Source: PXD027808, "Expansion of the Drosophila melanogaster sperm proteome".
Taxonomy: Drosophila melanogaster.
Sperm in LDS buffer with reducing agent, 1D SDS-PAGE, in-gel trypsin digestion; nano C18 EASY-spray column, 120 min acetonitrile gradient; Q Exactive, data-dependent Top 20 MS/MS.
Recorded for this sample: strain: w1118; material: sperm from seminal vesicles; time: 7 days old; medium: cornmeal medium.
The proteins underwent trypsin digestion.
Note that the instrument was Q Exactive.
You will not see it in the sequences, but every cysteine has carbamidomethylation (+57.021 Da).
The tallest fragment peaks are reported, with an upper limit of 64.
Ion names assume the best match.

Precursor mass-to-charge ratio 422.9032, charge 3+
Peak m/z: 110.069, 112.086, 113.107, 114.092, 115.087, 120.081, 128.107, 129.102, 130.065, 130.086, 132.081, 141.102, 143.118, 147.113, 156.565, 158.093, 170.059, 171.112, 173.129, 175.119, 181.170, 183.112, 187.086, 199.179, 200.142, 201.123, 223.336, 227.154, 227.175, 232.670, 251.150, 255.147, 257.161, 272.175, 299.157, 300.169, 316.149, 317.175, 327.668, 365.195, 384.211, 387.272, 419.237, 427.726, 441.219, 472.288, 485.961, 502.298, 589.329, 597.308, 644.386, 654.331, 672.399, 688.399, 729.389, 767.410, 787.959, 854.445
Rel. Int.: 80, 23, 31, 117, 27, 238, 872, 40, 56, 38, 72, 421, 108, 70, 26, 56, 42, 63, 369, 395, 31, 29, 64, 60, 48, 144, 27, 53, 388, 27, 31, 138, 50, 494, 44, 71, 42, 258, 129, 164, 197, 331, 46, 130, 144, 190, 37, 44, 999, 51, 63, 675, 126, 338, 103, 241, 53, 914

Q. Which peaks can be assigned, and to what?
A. 175.119 (y1+) | 441.219 (y3+) | 597.308 (y5+) | 299.157 (y5++) | 654.331 (y6+) | 327.668 (y6++) | 767.410 (y7+) | 384.211 (y7++) | 854.445 (y8+) | 427.726 (y8++) | 300.169 (b2+) | 158.093 (y1-NH3+) | 272.175 (a2+) | 110.069 (H immonium) | 112.086 (R-NH3 immonium)

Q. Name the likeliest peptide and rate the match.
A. IWISLGGVHER (0.99)